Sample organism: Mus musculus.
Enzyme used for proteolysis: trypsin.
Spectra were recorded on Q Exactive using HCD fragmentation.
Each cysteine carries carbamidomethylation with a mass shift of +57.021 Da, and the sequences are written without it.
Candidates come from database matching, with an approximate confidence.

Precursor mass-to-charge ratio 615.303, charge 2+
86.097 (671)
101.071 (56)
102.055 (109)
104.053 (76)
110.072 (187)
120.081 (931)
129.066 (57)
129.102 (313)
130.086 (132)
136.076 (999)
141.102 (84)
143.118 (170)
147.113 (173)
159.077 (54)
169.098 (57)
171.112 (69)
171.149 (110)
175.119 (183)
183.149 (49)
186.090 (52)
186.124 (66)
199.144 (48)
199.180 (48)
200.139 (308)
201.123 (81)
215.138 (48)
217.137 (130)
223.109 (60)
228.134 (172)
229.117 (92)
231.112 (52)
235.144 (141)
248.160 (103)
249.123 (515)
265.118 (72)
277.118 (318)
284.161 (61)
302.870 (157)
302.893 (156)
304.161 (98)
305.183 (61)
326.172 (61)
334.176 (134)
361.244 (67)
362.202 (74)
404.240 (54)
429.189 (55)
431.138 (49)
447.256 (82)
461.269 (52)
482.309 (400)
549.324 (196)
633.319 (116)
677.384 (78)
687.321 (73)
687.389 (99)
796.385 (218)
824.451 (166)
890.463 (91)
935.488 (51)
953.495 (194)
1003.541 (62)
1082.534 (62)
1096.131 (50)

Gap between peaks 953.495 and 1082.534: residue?
The distance between the peaks is 129.039, which fits the residue mass of glutamate (E), 129.043.

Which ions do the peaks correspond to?
| m/z | ion |
|---|---|
| 147.113 | y1 |
| 248.160 | y2 |
| 361.244 | y3 |
| 549.324 | y5 |
| 677.384 | y6 |
| 824.451 | y7 |
| 953.495 | y8 |
| 1082.534 | y9 |
| 277.118 | b2 |
| 129.102 | y1-H2O |
| 130.086 | y1-NH3 |
| 935.488 | y8-H2O |
| 249.123 | a2 |
| 86.097 | imm. L/I |
| 101.071 | imm. Q |
| 102.055 | imm. E |
| 120.081 | imm. F |

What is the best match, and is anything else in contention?
FEEFQSTLTK (confidence 90%)

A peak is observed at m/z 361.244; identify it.
The m/z 361.244 peak is y3, meaning the last 3 residues (LTK), charge 1+.

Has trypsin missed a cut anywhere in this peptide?
Count: 0.

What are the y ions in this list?
y1, y2, y3, y5, y6, y7, y8 and y9.

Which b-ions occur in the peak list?
b2.